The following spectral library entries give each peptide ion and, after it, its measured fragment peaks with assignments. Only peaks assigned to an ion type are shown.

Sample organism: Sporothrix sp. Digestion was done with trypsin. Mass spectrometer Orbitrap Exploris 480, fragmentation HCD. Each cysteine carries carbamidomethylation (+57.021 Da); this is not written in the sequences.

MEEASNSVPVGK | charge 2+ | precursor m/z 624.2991
129.103 591 y1-H2O
130.086 131 y1-NH3
147.113 226 y1
169.134 119 internal VP-CO
186.124 101 y2-H2O
187.108 147 y2-NH3
197.128 135 internal VP
204.135 367 y2
233.096 486 a2
259.093 98 internal EE
261.090 355 b2
390.137 164 b3
400.256 999 y4
787.433 128 y8
858.463 128 y9
987.506 151 y10
Chance of being right: 99%